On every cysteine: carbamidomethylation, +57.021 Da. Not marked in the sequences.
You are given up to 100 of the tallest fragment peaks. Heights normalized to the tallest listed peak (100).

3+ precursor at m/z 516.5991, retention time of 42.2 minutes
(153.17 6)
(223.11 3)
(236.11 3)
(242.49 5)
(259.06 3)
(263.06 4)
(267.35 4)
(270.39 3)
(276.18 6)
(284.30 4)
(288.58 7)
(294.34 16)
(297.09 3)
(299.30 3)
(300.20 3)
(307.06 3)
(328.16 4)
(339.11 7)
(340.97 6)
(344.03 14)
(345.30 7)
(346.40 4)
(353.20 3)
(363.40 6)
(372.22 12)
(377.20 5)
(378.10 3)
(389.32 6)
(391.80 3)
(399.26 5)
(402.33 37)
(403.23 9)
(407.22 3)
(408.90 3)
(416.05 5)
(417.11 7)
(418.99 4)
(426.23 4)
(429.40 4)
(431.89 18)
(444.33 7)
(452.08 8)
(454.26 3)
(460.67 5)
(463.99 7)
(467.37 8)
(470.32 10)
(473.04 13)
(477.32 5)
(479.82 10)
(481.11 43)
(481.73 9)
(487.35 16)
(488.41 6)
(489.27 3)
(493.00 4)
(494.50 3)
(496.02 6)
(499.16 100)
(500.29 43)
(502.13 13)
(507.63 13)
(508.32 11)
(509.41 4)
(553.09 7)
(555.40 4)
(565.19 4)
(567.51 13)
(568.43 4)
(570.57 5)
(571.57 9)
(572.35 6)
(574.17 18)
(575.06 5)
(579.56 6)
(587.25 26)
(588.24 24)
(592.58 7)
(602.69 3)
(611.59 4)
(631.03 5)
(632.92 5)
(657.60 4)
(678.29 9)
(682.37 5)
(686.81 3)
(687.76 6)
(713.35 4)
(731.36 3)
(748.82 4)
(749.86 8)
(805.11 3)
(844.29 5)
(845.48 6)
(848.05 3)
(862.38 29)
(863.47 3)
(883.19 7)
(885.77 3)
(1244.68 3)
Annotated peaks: y6++ at 294.34 | y7++ at 344.03 | y4 at 402.33 | y4 isotope at 403.23 | b5 at 416.05 | b9++ at 431.89 | b10++ at 481.11 | b12++ at 574.17 | y6 at 587.25 | b7 at 678.29 | b9 at 862.38 | b9 isotope at 863.47
Assignment: ASEGADFALVNAGGIR
Probability correct: 0.99
Could also be: none
Molecular formula: C66H106N20O23
Calculated mass: 1546.7740 Da
Precursor error: +1.0 ppm
Explained intensity: 26%
Backbone bonds with an ion: 5 of 15
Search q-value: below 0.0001
Neutral mass: 1546.775 Da
Order not fixed by the main ion series: A1-A5, D6-F7, A8-L9, N11-A12, G13-R16

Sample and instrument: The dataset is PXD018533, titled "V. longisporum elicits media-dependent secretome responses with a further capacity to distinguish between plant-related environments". Origin (species): Verticillium longisporum. Supernatant proteins precipitated with TCA/acetone, separated by 12% SDS-PAGE, lanes cut into ten slices, in-gel trypsin digestion; C18 PepMap nano-LC with LTQ Velos Pro MS/MS; Proteome Discoverer Sequest/Mascot search, spectral counting. Sample details: strain: Vl43; material: culture supernatant (exoproteome); medium: simulated xylem medium; time: 4 days in test medium after 4 days pre-culture. The proteins had been digested by trypsin. Recorded with CID fragmentation (instrument: LTQ Orbitrap Velos). Fragment m/z values are accurate only to about 0.5.